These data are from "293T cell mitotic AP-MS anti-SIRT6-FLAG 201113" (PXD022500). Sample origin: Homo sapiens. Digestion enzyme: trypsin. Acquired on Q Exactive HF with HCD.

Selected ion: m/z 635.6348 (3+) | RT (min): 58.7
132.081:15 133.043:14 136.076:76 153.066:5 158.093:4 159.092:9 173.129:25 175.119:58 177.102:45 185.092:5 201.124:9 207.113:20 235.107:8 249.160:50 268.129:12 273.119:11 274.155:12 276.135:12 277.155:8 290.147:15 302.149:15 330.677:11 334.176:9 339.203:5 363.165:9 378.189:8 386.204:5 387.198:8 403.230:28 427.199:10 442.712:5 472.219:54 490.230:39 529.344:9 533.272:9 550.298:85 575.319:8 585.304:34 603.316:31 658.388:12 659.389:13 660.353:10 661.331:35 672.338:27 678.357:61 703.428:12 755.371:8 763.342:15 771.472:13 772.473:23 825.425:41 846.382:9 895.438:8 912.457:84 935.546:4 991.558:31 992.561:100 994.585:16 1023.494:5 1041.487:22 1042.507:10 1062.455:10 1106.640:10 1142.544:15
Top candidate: (cam)-FPSTIC(cam)TESFQFLDR (moderate, 70%) or other (very weak, 30%)
Matched peaks: 133.043: C(cam) immonium; 158.093: y1-NH3; 175.119: y1; 177.102: a1; 185.092: internal PS; 207.113: internal SF-CO; 235.107: internal SF; 273.119: y2-NH3; 274.155: a2; 276.135: internal FQ; 290.147: y2; 302.149: b2; 330.677: y5-H2O²⁺; 363.165: internal SFQ; 386.204: y3-NH3; 403.230: y3; 472.219: b4-H2O; 490.230: b4; 533.272: y4-NH3; 550.298: y4; 575.319: a5; 585.304: b5-H2O; 603.316: b5; 661.331: y5-NH3; 678.357: y5; 763.342: b6; 825.425: y6; 846.382: b7-H2O; 895.438: y7-NH3; 912.457: y7; 1023.494: y8-H2O; 1062.455: b9-H2O; 1142.544: y9